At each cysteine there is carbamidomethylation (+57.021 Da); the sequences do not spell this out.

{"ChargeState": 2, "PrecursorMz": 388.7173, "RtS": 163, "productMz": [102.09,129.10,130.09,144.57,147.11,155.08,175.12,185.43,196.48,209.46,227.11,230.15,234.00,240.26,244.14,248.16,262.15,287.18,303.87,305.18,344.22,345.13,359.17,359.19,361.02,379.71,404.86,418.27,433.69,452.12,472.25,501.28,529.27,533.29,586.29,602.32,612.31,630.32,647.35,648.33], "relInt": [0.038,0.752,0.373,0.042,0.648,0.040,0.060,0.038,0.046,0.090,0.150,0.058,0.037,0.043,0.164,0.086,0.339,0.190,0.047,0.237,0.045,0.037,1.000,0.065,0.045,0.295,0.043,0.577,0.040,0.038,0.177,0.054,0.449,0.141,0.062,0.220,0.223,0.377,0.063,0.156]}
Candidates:
- SRDIGTK (0.99)
Formula: C31H57N11O12
Mass error: +1.6 ppm
Matched intensity: 79%
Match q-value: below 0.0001
Taxon: Homo sapiens
Order not fixed by the main ion series: S1-R2
Fragment matches: {"y1+": 147.11, "y2+": 248.16, "y3+": 305.18, "y4+": 418.27, "y5+": 533.29, "b2+": 244.14, "b3+": 359.17, "b4+": 472.25, "b5+": 529.27, "b6+": 630.32, "y1-H2O+": 129.10, "y1-NH3+": 130.09, "y2-H2O+": 230.15, "b2-NH3+": 227.11, "b6-H2O+": 612.31, "a5+": 501.28, "a6+": 602.32, "prec-H2O++": 379.71}

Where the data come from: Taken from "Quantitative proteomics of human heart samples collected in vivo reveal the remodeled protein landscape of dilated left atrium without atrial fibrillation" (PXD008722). This sample is of Homo sapiens origin. Conditions of this sample: material: right atrium biopsy; clinical group: mitral valve regurgitation; fraction: 5. Digested with trypsin. Measured on Q Exactive (HCD).